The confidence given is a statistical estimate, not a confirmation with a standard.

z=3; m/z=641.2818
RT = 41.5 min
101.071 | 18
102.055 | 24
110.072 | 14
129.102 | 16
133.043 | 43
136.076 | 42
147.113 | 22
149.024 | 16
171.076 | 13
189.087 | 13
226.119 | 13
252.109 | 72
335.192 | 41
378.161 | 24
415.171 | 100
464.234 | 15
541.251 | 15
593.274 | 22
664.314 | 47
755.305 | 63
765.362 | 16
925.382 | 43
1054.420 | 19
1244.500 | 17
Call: NHYPQDLEC[Carbamidomethyl]TAQ[Deamidated]ESTK
Confidence: 0.99
Modifications: carbamidomethylation on C9 and deamidation on Q12
Molecular formula: C79H120N22O32S
Monoisotopic mass: 1920.8160 Da
Cleavages seen: 11 of 15
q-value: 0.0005
Residues the ladder does not order: N1-H2, P4-D6, S14-T15
Peak labels:
immonium Q	101.07
immonium E	102.06
immonium H	110.07
y1-H2O+	129.10
immonium C(cam)	133.04
immonium Y	136.08
y1+	147.11
int(ST-H2O)	171.08
int(ST)	189.09
int(PQ)	226.12
b2+	252.11
y3+	335.19
b6++	378.16
b3+	415.17
y4+	464.23
y5+	593.27
y6+	664.31
b6+	755.31
y7+	765.36
y8+	925.38
y9+	1054.42

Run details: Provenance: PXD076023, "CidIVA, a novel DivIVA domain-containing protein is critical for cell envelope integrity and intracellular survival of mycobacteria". Recorded for this sample: organism: Mycobacterium smegmatis; material: cell lysate immunoprecipitate; treatment: anti-FLAG pull-down; time: 12 h growth. Proteins were digested with trypsin. Mass spectrometer: orbitrap. Fragmentation method: HCD.